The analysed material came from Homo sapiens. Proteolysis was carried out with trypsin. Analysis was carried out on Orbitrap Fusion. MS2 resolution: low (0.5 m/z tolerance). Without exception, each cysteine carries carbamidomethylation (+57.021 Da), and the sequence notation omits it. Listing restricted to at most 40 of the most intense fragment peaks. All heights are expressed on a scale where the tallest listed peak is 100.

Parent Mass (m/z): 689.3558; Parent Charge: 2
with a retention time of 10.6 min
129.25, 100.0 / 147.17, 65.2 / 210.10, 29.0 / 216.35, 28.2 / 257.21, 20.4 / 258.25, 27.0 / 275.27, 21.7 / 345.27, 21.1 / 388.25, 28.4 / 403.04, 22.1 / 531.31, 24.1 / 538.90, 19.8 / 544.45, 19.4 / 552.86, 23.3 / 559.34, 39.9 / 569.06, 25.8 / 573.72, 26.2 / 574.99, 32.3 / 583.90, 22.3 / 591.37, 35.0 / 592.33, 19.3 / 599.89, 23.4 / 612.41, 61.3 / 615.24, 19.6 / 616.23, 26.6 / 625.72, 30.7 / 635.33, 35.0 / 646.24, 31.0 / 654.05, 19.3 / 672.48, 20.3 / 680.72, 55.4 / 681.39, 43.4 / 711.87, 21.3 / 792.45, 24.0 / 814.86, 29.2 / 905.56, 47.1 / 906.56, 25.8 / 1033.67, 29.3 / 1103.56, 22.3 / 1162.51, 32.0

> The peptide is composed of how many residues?
Peptide length = 11 residues.

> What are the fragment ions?
129.25 y1-H2O
147.17 y1
680.72 p-H2O++
905.56 y7
1162.51 y9
646.24 y10++
1033.67 y8
388.25 y3
216.35 b2
258.25 y2-NH3
906.56 y7 M+1
792.45 y6
1103.56 b9
275.27 y2
345.27 b3
257.21 y2-H2O

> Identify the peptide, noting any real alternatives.
SKEKLDCELQK 99%

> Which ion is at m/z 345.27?
m/z 345.27 = b3; the first 3 residues (SKE), charge 1+.

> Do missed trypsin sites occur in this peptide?
The chain stayed uncut after K2 and K4, which makes 2.

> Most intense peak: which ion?
m/z 129.25 is due to y1-H2O, that is, the last residue (K), charge 1+ after loss of water.

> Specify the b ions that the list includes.
b2, b3 and b9.